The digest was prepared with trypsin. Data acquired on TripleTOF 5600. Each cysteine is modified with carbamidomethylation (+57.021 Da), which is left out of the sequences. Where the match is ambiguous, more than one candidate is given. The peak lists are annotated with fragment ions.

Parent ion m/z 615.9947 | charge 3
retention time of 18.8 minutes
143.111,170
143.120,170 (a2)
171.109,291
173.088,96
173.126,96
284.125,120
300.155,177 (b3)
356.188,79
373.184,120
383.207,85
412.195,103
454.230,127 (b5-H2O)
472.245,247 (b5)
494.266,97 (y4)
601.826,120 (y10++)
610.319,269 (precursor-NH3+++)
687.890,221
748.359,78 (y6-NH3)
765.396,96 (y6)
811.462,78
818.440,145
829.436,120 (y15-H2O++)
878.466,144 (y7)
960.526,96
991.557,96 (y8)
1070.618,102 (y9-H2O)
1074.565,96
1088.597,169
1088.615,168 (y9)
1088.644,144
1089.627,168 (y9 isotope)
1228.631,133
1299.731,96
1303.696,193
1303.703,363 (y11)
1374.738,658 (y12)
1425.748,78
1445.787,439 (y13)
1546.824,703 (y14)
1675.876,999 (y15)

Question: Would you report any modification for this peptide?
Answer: Nope.

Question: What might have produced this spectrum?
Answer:
1) AVETAATNPLIRDEFAK (0.99)

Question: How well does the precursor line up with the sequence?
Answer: -0.5 ppm, based on a calculated m/z of 615.9950.

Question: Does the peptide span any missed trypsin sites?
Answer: Missed sites: 1, after R12.